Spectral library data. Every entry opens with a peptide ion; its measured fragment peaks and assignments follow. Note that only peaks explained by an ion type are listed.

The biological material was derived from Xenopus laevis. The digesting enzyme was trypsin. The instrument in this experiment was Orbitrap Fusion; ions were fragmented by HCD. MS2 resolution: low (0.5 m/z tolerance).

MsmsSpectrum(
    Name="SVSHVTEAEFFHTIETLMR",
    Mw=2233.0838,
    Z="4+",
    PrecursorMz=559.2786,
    mzs=np.array([1294.6, 1234.4, 1147.5, 1001.5, 1000.5, 912.6, 864.5, 863.4, 811.3, 763.3, 762.3, 740.3, 703.5, 649.4, 648.0, 565.3, 520.2, 500.8, 491.9, 411.3, 306.2, 187.1, 175.1, 159.1]),
    intensities=np.array([5, 3, 8, 7, 18, 21, 16, 44, 9, 9, 21, 12, 20, 17, 25, 9, 13, 29, 29, 10, 19, 18, 14, 100]),
    ion=["y(10)", "b(11)", "y(9)", "y(8) isotope", "y(8)", "y(15)(2+)", "y(7) isotope", "y(7)", "b(8)", "y(6) isotope", "y(6)", "b(7)", "y(11)-H2O(2+)", "y(5)", "y(10)(2+)", "y(9)-H2O(2+)", "y(4)", "y(8)(2+)", "b(13)(3+) or y(8)-H2O(2+)", "b(4)", "y(2)", "b(2)", "y(1)", "a(2)"]
)
Probability correct: 99%

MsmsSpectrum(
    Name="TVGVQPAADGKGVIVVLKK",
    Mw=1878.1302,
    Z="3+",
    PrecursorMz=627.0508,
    mzs=np.array([1396.0, 1394.9, 1041.7, 1040.6, 840.3, 762.0, 697.8, 485.3, 388.3, 357.2, 329.2, 275.2, 258.2, 244.1, 201.0, 173.1, 147.1, 129.0]),
    intensities=np.array([15, 17, 6, 8, 69, 13, 31, 13, 10, 9, 11, 15, 28, 17, 40, 100, 20, 69]),
    ion=["y(14) isotope", "y(14)", "y(10) isotope", "y(10)", "y(17)(2+)", "y(15)(2+)", "y(14)(2+)", "b(5)", "y(3)", "b(4)", "a(4)", "y(2)", "b(3)", "y(4)(2+)", "b(2)", "a(2)", "y(1)", "y(1)-H2O"]
)
Probability correct: 99%

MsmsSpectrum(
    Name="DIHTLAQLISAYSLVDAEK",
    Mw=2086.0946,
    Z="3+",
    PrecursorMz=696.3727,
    mzs=np.array([1195.7, 1145.7, 1083.5, 1082.4, 995.4, 925.3, 924.4, 893.4, 892.4, 780.3, 779.4, 761.4, 675.4, 674.4, 652.3, 651.3, 580.3, 563.3, 562.2, 561.3, 552.2, 546.9, 467.2, 463.2, 462.2, 447.2, 390.4, 366.1, 347.2, 258.1, 201.1, 147.1, 136.1, 129.1]),
    intensities=np.array([7, 5, 65, 89, 21, 33, 45, 53, 78, 60, 100, 48, 16, 29, 16, 37, 19, 15, 30, 27, 11, 13, 23, 11, 34, 16, 29, 14, 20, 9, 18, 15, 49, 24]),
    ion=["y(11)", "b(11)-H2O", "y(10) isotope", "y(10)", "y(9)", "y(8) isotope", "y(8)", "b(8) isotope", "b(8)", "b(7) isotope", "b(7)", "y(7)", "y(6) isotope", "y(6)", "b(6) isotope", "b(6)", "b(5)", "b(5)-H2O isotope", "b(5)-H2O", "y(5)", "a(5)", "b(10)(2+)", "b(4)", "y(4) isotope", "y(4)", "b(8)(2+)", "b(7)(2+)", "b(3)", "y(3)", "y(2)-H2O", "a(2)", "y(1)", "imm(Y)", "y(1)-H2O"]
)
Probability correct: 99%

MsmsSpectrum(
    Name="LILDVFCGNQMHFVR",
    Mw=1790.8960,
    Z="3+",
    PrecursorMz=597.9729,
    mzs=np.array([1337.6, 1239.6, 1238.5, 1092.5, 1091.5, 989.4, 988.5, 817.5, 783.5, 727.1, 689.4, 671.4, 619.7, 558.2, 546.4, 494.7, 421.3, 227.1, 199.2, 175.0]),
    intensities=np.array([5, 22, 23, 27, 39, 13, 18, 10, 14, 16, 15, 14, 27, 23, 22, 13, 12, 35, 100, 29]),
    ion=["y(11)", "y(10) isotope", "y(10)", "y(9) isotope", "y(9)", "y(8) isotope", "y(8)", "y(6)", "y(13)(2+)", "y(12)(2+)", "y(5)", "y(5)-H2O", "y(10)(2+)", "y(4)", "y(9)(2+)", "y(8)(2+)", "y(3)", "b(2)", "a(2)", "y(1)"]
)
Probability correct: 99%